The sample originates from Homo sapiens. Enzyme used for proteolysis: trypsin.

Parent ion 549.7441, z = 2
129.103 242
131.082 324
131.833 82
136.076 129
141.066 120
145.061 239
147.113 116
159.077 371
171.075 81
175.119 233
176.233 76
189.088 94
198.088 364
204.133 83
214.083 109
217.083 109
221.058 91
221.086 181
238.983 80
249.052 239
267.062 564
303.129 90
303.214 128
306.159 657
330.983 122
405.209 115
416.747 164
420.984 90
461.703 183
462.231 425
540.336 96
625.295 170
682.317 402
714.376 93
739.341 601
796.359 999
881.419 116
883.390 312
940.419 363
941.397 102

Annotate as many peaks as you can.
y10 = 796.359 | y9 = 739.341 | y6 = 462.231 | y8 = 682.317 | b2 = 159.077 | b3-H2O = 198.088 | y12 = 940.419 | a2 = 131.082 | y11 = 883.390 | y1-H2O = 129.103 | int SG = 145.061 | y12-H2O^2+ = 461.703 | y7 = 625.295 | Imm-Y = 136.076 | b2-H2O = 141.066 | y1 = 147.113 | y5 = 405.209 | b4 = 303.129 | y2 = 204.133

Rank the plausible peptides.
ASGSGGGYGGGSGK (very strong)

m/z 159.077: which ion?
The identity of the m/z 159.077 peak is b2: the first 2 residues (AS), charge 1+.

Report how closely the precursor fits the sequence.
From the calculated m/z, 549.7442, an error of -0.1 ppm follows.

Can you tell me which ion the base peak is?
That peak, m/z 796.359, is y10: the last 10 residues (GGGYGGGSGK), charge 1+.